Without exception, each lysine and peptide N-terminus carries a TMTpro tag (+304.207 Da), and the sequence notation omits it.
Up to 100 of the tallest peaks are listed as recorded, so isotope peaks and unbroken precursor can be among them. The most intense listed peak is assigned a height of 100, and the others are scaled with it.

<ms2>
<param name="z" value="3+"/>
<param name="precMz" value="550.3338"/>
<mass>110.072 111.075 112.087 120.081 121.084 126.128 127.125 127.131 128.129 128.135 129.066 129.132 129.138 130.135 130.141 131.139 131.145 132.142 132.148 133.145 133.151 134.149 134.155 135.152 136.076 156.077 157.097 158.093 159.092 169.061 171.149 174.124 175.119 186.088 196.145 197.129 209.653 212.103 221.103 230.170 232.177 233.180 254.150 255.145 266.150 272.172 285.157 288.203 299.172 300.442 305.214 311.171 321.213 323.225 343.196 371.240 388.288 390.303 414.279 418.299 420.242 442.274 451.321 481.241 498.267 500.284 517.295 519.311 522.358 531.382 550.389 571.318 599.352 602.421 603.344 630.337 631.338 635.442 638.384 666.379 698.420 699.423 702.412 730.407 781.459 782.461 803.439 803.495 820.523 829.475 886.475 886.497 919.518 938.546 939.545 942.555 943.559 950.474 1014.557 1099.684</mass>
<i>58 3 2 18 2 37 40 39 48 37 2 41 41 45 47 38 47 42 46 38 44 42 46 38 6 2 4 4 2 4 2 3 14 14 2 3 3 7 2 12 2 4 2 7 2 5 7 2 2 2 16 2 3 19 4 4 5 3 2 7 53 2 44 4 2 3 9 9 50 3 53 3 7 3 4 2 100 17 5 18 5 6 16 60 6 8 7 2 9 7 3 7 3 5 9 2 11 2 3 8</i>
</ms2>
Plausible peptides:
#1 DPNVVGQLAK | 0.99
Mods: only the fixed ones
Elemental formula: C61[13C]14H127N15[15N]4O21
Precursor mass error: -0.6 ppm
Intensity explained: 75%
Cleavages seen: 9 of 9
Source protein: Succinate--CoA ligase [GDP-forming] subunit beta, mitochondrial (SUCLG2, Q96I99)
Neutral mass: 1647.980 Da
Fragment ions: 126.128: reporter | 127.125: reporter | 127.131: reporter | 128.129: reporter | 128.135: reporter | 129.132: reporter | 129.138: reporter | 130.135: reporter | 130.141: reporter | 131.139: reporter | 131.145: reporter | 132.142: reporter | 132.148: reporter | 133.145: reporter | 133.151: reporter | 134.149: reporter | 134.155: reporter | 135.152: reporter | 157.097: VG internal | 158.093: GQ-CO internal | 186.088: GQ internal | 212.103: PN internal | 285.157: VGQ internal | 299.172: GQL internal | 305.214: cleaved tag | 311.171: PNV internal | 420.242: b1 | 451.321: y1 | 517.295: b2 | 522.358: y2 | 603.344: a3 | 631.338: b3 | 635.442: y3 | 702.412: a4 | 730.407: b4 | 803.495: y5-NH3 | 820.523: y5 | 829.475: b5 | 886.497: b6 | 1014.557: b7

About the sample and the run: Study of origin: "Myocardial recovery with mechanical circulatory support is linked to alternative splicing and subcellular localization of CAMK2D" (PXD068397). Source organism: Homo sapiens. The proteins were cleaved with trypsin. Analysis was carried out on Q Exactive HF-X. The peak lists were processed by MaxQuant, which moves fragments of known charge to their 1+ m/z.